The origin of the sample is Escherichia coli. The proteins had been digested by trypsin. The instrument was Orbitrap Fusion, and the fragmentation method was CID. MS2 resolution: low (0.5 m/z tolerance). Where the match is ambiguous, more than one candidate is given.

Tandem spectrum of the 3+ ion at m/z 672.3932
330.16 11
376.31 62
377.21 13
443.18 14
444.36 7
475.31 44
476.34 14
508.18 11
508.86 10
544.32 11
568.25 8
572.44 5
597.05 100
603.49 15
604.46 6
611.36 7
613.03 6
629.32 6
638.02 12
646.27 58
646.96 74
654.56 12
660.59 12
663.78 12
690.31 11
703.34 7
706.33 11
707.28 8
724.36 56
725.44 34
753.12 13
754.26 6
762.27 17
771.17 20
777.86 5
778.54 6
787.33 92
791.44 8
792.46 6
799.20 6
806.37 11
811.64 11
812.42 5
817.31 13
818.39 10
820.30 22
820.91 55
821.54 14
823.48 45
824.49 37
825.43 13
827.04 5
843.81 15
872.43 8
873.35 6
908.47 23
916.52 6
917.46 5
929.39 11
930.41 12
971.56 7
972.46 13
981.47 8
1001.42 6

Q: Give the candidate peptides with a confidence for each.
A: SLELPAIVGTGSVTSQVK(tmt) [0.99]

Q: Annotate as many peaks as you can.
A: 330.16 = b3 | 376.31 = y1 | 377.21 = y1 isotope | 443.18 = b4 | 475.31 = y2 | 476.34 = y2 isotope | 568.25 = y9(2+) | 597.05 = y10(2+) | 603.49 = y3 | 604.46 = y3 isotope | 611.36 = b6 | 613.03 = b13(2+) | 646.27 = y11(2+) | 654.56 = b14-H2O(2+) | 690.31 = y4 | 724.36 = b7 | 725.44 = b7 isotope | 771.17 = b16(2+) | 787.33 = y14(2+) | 791.44 = y5 | 811.64 = b17-H2O(2+) | 820.91 = b17(2+) | 823.48 = b8 | 843.81 = y15(2+) | 872.43 = y6-H2O | 873.35 = y6-H2O isotope | 908.47 = y16(2+) | 981.47 = b10

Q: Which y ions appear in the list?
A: y1, y2, y3, y4, y5, y9, y10, y11, y14, y15 and y16.

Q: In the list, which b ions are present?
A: b3, b4, b6, b7, b8, b10, b13, b16 and b17.